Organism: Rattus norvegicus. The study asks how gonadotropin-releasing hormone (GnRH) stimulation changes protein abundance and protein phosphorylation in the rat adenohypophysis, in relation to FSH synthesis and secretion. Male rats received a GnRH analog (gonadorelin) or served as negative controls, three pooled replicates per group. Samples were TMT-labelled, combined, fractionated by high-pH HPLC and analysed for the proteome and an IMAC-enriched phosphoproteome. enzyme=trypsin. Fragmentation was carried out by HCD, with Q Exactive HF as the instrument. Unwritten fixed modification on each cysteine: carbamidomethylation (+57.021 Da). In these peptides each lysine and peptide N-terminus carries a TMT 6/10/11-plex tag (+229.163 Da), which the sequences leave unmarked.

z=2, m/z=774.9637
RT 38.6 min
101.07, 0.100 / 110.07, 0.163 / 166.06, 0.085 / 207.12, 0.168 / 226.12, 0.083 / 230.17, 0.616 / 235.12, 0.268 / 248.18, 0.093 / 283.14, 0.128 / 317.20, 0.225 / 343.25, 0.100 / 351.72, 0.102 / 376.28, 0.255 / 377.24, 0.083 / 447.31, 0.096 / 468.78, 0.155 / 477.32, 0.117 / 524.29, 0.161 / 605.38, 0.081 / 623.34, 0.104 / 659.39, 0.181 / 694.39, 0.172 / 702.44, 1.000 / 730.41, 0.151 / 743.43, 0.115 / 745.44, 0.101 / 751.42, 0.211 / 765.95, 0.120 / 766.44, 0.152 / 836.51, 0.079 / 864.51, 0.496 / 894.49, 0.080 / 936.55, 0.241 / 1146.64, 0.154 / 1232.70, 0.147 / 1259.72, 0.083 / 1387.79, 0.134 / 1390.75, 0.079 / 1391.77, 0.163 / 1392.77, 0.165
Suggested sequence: FVAGSLGPTNK
Match confidence: 90%
Modifications: only the fixed ones
Calculated monoisotopic mass: 1547.9077 Da
Error: +3.3 ppm
Protein: Methionine synthase (Mtr, Q9Z2Q4)
Protein positions: 128-138
Organism: Rattus norvegicus
Stretches of unproven order: V2-L6, G7-N10
Fragment matches: whole tag (230.17), y(1) (376.28), parent-17(2+) (766.44), parent-18(2+) (765.95), y(5) (745.44), b(1) (377.24)
Probably co-isolated: ISTYGLPAGGIQPHPQTK, charge 3, m/z 775.11; its peaks: y(2) (477.32), y(3) (605.38), y(4) (702.44), b(5) (751.42), b(6) (864.51), y(6) (936.55), b(10) (1146.64), b(11) (1259.72), b(12) (1387.79)